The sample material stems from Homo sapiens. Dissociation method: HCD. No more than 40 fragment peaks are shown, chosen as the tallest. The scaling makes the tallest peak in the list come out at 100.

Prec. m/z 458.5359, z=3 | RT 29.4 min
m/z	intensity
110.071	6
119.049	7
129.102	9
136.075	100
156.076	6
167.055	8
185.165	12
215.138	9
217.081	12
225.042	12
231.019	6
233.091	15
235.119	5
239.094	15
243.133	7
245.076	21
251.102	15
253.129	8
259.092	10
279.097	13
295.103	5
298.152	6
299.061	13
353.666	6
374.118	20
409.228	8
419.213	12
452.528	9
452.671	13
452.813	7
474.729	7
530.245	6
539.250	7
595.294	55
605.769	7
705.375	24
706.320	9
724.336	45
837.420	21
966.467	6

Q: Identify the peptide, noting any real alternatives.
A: YDEELEGERPH, very high

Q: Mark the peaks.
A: 110.071 Imm-H, 136.075 Imm-Y, 156.076 y1, 215.138 int. EL-CO, 217.081 int. DE-CO, 235.119 y2-H2O, 243.133 int. EL, 245.076 int. DE, 251.102 a2, 253.129 y2, 259.092 int. EE, 279.097 b2, 298.152 y5++, 353.666 y6-H2O++, 374.118 int. DEE, 409.228 y3, 419.213 y7++, 452.528 precursor-H2O+++, 474.729 y8-H2O++, 539.250 y9-H2O++, 595.294 y5, 605.769 y10++, 706.320 y6-H2O, 724.336 y6, 837.420 y7, 966.467 y8

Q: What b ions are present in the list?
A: b2.

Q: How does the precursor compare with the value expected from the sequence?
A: theoretical_mz=458.5371; error=-2.7 ppm.

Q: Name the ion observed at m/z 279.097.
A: Peak m/z 279.097 -> b2: the first 2 residues (YD), charge 1+.

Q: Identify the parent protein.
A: U4/U6.U5 tri-snRNP-associated protein 1 (SART1, O43290), residues 337 to 347.